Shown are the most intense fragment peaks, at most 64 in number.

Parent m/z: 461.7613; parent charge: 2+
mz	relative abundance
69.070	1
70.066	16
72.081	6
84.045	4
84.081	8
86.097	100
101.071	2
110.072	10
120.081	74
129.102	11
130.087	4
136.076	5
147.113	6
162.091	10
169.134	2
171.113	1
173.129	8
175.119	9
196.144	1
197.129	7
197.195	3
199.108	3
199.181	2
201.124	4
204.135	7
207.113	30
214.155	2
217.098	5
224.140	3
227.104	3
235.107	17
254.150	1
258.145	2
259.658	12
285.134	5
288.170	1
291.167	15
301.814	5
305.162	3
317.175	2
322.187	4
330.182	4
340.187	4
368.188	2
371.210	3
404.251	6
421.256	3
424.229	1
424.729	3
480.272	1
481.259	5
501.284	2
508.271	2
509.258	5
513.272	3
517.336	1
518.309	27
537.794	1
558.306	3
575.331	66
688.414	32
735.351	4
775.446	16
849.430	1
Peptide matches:
1. FSIGPVFR (99%)
Mods: none; Molecular formula: C45H67N11O10; Error: +0.9 ppm; Intensity explained: 74%; Bond coverage: 7 of 7; Protein's organism: Sordaria macrospora; Precursor neutral mass: 921.508 Da
Labelled peaks:
* 70.066 = imm(P)
* 72.081 = imm(V)
* 86.097 = imm(L/I)
* 120.081 = imm(F)
* 169.134 = internal PV-CO
* 171.113 = internal IG
* 173.129 = internal SI-CO
* 175.119 = y1
* 197.129 = internal PV
* 201.124 = internal SI
* 207.113 = a2
* 217.098 = b2-H2O
* 235.107 = b2
* 254.150 = internal GPV
* 258.145 = internal SIG
* 259.658 = y4++
* 288.170 = y5++
* 305.162 = y2-NH3
* 322.187 = y2
* 330.182 = b3-H2O
* 421.256 = y3
* 501.284 = y4-NH3
* 518.309 = y4
* 558.306 = y5-NH3
* 575.331 = y5
* 688.414 = y6
* 775.446 = y7

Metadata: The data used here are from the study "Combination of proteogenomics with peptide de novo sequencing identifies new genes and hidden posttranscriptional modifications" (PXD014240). Sample: Sordaria macrospora. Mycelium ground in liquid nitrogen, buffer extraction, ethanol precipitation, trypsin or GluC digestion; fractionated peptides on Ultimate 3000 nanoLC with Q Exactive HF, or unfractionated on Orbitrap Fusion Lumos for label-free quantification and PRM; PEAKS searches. Sample details: strain: R19027 (wild type); genotype: wild type; genome: PRJNA391581; material: mycelium; time: 7 days; medium: BMM liquid medium; method: trypsin digestion, pH 8. Digestion was done with trypsin.